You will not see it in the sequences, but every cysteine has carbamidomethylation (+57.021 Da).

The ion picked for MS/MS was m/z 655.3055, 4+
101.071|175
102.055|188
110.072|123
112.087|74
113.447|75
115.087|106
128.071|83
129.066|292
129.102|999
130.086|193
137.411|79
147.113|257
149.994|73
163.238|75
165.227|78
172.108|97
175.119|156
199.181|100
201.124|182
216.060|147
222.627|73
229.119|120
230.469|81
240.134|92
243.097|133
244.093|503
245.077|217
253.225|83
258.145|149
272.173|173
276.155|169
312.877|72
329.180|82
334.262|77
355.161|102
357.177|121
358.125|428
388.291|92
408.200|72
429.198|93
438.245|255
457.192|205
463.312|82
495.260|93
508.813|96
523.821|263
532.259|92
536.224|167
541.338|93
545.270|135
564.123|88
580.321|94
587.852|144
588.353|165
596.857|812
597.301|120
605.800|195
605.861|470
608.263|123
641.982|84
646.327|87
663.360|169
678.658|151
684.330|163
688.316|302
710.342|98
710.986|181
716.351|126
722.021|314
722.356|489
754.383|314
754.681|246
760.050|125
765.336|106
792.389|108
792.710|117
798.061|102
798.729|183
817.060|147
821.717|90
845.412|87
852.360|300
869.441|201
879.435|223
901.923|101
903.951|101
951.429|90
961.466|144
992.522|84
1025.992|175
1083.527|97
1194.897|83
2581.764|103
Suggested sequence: no peptide assigned
Precursor neutral mass: 2617.193 Da

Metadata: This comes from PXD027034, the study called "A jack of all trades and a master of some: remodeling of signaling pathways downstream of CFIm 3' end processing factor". The sample was prepared from Homo sapiens. The study examines the signalling pathways downstream of the mammalian 3' end processing factor CFIm. Human cell lines with siRNA knockdown or stable overexpression of CFIm25 (NUDT21) or CFIm68 (CPSF6) were profiled by multi-omics, including TMT-labelled proteome and phosphoproteome analysis. These runs are phosphopeptide-enriched TMT pools that each combine several conditions. Sample conditions: material: cultured cells (cell line). Instrument: Q Exactive HF.